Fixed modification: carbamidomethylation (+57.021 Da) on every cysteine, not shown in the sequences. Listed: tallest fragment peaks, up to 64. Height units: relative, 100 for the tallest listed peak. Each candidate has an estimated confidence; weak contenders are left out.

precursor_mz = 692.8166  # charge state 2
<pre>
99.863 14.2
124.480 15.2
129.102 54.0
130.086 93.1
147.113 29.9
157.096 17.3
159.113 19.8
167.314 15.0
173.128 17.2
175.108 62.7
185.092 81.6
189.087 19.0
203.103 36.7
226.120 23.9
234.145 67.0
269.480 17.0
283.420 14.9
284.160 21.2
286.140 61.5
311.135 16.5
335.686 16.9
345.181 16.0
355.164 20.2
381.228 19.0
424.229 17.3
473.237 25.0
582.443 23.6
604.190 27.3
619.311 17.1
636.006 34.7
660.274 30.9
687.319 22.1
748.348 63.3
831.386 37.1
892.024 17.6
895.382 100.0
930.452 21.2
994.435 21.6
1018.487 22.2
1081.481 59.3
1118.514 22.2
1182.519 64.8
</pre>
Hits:
#1 TTTSVM[Oxidation]EEQQSK (prob. 0.99)
Elemental formula: C54H93N15O25S
Theoretical neutral mass: 1383.6188 Da
Precursor mass error: -0.1 ppm
Intensity explained: 65%
Bond coverage: 7 of 11
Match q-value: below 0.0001
Source protein: AADACL3_4 (MEDL_23449, A0A8S3RRH1)
Protein positions: 2-13
Neutral mass: 1383.619 Da
Residues the ladder does not order: S4-M6
Ions assigned:
129.102 y1-H2O
130.086 y1-NH3
147.113 y1
175.108 a2
185.092 b2-H2O
189.087 internal-TS
203.103 b2
234.145 y2
286.140 b3-H2O
345.181 y3-NH3
473.237 y4-NH3
619.311 y5
748.348 y6
831.386 y7-CH4SO
895.382 b8
930.452 y8-CH4SO
1081.481 y9
1182.519 y10

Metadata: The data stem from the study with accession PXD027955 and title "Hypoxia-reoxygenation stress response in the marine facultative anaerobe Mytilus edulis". Taxon: Mytilus edulis. Conditions of this sample: material: digestive gland mitochondria; extract: phosphoprotein enrichment; treatment: normoxic control. Digestion: trypsin. The instrument in this experiment was Q Exactive.